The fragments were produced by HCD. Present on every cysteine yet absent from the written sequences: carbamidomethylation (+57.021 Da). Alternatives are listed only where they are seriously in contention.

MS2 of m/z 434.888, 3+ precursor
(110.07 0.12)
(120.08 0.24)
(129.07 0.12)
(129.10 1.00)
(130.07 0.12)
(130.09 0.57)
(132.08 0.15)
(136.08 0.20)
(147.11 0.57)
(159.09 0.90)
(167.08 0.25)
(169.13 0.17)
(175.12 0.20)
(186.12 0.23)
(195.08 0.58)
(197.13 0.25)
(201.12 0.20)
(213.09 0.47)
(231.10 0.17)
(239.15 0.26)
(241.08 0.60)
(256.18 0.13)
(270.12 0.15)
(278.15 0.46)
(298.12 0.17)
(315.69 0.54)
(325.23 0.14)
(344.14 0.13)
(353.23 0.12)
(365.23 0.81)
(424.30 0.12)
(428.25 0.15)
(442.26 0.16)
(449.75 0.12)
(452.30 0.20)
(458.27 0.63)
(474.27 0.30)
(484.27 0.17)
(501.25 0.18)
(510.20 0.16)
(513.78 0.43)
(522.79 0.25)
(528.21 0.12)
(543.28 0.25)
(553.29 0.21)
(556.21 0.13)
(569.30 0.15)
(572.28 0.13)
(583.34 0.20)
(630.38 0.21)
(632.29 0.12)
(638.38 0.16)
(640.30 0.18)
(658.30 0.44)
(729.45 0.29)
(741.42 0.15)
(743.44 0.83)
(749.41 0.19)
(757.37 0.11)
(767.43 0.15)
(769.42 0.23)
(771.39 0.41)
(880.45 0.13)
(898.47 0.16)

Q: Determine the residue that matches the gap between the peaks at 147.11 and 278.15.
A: Spacing 131.04 -> methionine (M), residue mass 131.04.

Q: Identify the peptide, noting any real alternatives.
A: EEEWVRPVMK (confident)

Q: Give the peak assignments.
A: 129.10 y1-H2O, 130.09 y1-NH3, 147.11 y1, 159.09 imm. W, 231.10 a2, 241.08 b2-H2O, 278.15 y2, 315.69 y5 2+, 353.23 int(VRP), 365.23 y6 2+, 442.26 int(WVR), 449.75 y7-NH3 2+, 452.30 int(VRPV), 458.27 y7 2+, 474.27 y4, 484.27 int(RPVM), 513.78 y8-H2O 2+, 522.79 y8 2+, 556.21 b4-H2O, 729.45 y6

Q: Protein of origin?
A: SWI/SNF complex subunit SMARCC2 (SMARCC2, Q8TAQ2), residues 187 to 196.